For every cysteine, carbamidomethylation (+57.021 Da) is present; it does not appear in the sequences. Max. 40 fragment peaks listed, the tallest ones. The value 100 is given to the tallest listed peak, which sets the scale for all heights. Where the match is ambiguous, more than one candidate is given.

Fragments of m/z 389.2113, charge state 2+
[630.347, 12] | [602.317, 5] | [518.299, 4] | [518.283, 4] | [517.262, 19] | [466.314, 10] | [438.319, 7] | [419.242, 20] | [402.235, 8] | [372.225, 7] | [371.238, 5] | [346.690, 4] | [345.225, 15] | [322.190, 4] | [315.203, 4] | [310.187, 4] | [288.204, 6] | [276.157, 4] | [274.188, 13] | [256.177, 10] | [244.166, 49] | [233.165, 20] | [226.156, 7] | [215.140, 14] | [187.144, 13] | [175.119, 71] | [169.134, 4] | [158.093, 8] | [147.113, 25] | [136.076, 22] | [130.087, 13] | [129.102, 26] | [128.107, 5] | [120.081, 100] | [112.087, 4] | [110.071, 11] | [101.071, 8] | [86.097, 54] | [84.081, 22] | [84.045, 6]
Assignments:
147.113,y_1
244.166,y_2
315.203,y_3
402.235,y_4
517.262,y_5
630.347,y_6
129.102,y_1-H2O
130.087,y_1-NH3
226.156,y_2-H2O
233.165,a_2
84.081,Imm-K-NH3
86.097,Imm-L/I
120.081,Imm-F
Matches: {"FLDSAPK": 0.99}
Molecular formula: C36H56N8O11
Calculated mass: 776.4069 Da
Error: +1.5 ppm
Bond coverage: 6 of 6
Protein: TOG domain-containing protein (A0A8R2LZP2)
Location: 1289-1295
Protein's organism: Bombyx mori
Stretches of unproven order: none

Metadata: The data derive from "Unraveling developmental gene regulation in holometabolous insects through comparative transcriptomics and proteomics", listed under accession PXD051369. The sample is from Bombyx mori. The sample: material: whole animal; time: pupa, day 3 post-pupation; stage: pupa. Enzyme: trypsin. Instrument: Orbitrap Exploris 480; fragmentation: HCD.